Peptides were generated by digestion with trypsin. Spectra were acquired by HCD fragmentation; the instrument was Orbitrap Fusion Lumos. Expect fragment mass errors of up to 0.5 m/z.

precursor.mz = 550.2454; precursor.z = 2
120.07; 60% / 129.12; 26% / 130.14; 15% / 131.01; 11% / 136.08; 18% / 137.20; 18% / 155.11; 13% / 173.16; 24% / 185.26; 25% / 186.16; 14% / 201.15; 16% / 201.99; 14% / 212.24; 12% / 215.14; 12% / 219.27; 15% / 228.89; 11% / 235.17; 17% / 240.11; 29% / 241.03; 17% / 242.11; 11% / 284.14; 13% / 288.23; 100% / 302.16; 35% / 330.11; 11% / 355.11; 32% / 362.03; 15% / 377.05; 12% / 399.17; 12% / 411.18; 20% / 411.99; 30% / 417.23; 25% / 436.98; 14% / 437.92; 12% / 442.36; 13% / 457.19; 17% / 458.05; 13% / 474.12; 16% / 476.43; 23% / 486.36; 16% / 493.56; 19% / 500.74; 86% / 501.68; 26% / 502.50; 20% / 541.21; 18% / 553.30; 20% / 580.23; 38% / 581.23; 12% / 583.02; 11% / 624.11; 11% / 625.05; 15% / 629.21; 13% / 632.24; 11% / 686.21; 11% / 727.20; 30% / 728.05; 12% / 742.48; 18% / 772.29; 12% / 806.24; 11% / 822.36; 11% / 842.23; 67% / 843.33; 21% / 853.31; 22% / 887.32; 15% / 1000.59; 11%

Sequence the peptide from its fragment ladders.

The precursor ion at m/z 550.2454 carries charge 2+, so its neutral mass is 1098.476 Da.

With water plus a proton (19.018) as the starting point, the y ladder from the C-terminus reads:
y ion 155.11: +136.09 = a gap, not read here
y ion 302.16: +147.05 = F
y ion 417.23: +115.07 = D
y ion 580.23: +163.00 = Y
y ion 727.20: +146.97 = F
y ion 842.23: +115.03 = D
The whole peptide (MH+) lies 257.25 above the last y ion, matching a gap (could be A + W, or C(+57.02) + P, or E + K/Q, or R + T, in either order)

Putting the steps together: <257.25>DFYDF<136.09>. This is not a full sequence.

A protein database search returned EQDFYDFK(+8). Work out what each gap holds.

Gap 257.25 -> EQ (257.101)
Gap 136.09 -> K(+8) (136.109)
Whole peptide: calculated 1098.475 Da, measured 1098.476.

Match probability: 0.99
Peak annotations: Imm-F (120.07); Imm-Y (136.08); y1 (155.11); b2-H2O (240.11); y2-H2O (284.14); y2 (302.16); b3-H2O (355.11); y3-H2O (399.17); y3 (417.23); p-H2O^2 (541.21); y4 (580.23); y4 M+1 (581.23); y5 (727.20); y5 M+1 (728.05); y6 (842.23); y6 M+1 (843.33)